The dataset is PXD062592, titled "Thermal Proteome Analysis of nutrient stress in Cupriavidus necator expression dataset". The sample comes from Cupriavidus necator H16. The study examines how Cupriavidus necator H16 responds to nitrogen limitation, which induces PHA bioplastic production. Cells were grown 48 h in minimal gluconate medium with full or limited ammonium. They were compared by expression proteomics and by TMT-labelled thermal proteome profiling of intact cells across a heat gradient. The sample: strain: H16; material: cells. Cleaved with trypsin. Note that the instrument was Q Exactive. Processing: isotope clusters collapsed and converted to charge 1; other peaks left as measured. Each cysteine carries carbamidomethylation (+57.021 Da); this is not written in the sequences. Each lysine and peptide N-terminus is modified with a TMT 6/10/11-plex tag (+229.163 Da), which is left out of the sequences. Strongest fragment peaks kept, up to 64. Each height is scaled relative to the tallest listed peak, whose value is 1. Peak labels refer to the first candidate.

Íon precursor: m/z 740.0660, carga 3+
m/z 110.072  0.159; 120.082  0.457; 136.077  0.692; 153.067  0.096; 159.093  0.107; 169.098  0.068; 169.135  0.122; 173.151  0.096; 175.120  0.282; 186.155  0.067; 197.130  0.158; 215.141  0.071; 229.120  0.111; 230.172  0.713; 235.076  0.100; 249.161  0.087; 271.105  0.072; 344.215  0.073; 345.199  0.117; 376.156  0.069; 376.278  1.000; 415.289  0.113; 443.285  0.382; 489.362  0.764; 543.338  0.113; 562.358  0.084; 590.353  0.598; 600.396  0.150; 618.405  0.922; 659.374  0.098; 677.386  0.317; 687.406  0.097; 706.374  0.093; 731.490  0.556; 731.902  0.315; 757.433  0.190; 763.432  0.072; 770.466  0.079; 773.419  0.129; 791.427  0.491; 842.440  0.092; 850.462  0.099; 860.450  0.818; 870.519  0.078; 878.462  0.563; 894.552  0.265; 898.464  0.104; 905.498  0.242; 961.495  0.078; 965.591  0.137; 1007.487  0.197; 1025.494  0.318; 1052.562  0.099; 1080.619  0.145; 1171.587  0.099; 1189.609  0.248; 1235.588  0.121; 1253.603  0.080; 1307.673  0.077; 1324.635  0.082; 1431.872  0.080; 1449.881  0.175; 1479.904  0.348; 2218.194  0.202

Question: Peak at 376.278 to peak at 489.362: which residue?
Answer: Measured gap 113.084 versus residue mass 113.084: a match to leucine or isoleucine (L/I).

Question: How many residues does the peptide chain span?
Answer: 16 residues.

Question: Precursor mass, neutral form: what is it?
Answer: (m/z − 1.00728) × 3 = 2217.176 Da.

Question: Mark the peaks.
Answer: 376.278 y(1), 489.362 y(2), 618.405 y(3), 731.490 y(4), 894.552 y(5), 965.591 y(6), 1080.619 y(7), 344.215 b(2), 443.285 b(3), 590.353 b(4), 677.386 b(5), 791.427 b(6), 878.462 b(7), 1025.494 b(8), 1253.603 b(10), 600.396 y(3)-H2O, 659.374 b(5)-H2O, 773.419 b(6)-H2O, 860.450 b(7)-H2O, 961.495 b(8)-CH4SO, 1007.487 b(8)-H2O, 1189.609 b(10)-CH4SO, 1235.588 b(10)-H2O, 415.289 a(3), 562.358 a(4), 763.432 a(6), 850.462 a(7), 2218.194 p, 229.120 int ID, 235.076 int SM[Oxidation], 376.156 int M[Oxidation]ID, 120.082 immonium F, 136.077 immonium Y, 230.172 tag ion

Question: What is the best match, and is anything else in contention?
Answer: GGVFSNSM[Oxidation]IDAYIELK
Confidence: secure
Could also be: none

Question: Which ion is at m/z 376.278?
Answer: The ion y(1) gives the peak at m/z 376.278; it corresponds to the last residue (K), charge 1+.

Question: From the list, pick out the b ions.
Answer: b2, b3, b4, b5, b6, b7, b8 and b10.